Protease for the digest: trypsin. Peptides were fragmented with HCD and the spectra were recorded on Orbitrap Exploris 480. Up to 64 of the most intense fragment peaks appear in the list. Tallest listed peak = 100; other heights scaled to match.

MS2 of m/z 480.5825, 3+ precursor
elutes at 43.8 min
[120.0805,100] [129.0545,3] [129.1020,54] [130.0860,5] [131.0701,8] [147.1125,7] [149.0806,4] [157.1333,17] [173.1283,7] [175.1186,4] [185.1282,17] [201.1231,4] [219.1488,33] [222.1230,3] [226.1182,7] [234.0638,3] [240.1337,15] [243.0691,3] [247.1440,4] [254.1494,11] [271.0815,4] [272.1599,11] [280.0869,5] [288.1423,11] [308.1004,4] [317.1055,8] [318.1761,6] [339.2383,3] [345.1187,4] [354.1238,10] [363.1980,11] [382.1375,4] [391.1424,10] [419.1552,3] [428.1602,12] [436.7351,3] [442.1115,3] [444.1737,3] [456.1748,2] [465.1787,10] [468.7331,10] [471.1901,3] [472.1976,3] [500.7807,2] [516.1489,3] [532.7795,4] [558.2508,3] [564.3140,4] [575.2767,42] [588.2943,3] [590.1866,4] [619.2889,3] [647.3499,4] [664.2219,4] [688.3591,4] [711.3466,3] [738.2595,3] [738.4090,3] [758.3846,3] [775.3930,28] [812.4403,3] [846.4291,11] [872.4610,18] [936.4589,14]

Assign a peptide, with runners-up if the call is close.
FVEKPQM[Oxidation]FVGNK (confident, 99%)

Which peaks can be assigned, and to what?
120.0805 Imm-F, 129.1020 y1-H2O+, 130.0860 y1-NH3+, 147.1125 y1+, 219.1488 a2+, 247.1440 b2+, 318.1761 y3+, 436.7351 y8-CH4SO++, 468.7331 y8++, 500.7807 y9-CH4SO++, 532.7795 y9++, 564.3140 y5+, 588.2943 y10-H2O++, 619.2889 internal PQM[Oxidation]FV, 647.3499 y6-CH4SO+, 711.3466 y6+, 872.4610 y8-CH4SO+, 936.4589 y8+
Looks chimeric with: LASLPDSTR, charge 2, m/z 480.26; its peaks: 175.1186 y1+, 185.1282 b2+, 272.1599 b3+, 363.1980 y3+, 575.2767 y5+, 688.3591 y6+, 775.3930 y7+, 846.4291 y8+